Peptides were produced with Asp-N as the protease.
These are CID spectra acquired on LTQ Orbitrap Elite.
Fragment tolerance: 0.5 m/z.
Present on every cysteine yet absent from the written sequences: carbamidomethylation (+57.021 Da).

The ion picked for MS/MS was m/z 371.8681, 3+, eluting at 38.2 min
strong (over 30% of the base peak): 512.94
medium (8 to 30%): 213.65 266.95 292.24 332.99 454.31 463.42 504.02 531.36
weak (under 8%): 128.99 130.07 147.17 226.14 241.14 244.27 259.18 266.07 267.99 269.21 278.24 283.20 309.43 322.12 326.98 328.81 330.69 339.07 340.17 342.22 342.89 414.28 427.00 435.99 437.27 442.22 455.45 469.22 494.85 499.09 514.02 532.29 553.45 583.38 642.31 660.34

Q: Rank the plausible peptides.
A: DKPIEGREVA
Chance of being right: 99%
Alternatives: none

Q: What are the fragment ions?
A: b5-18^2+ (283.20), b5^2+ (292.24), y6^2+ (330.69), y8^2+ (435.99), b4 (454.31), b4 isotope (455.45), b8^2+ (463.42), b9-18^2+ (504.02), b9^2+ (512.94), y5 (531.36), y5 isotope (532.29), y6-18 (642.31)

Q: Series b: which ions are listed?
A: b4, b5, b8 and b9.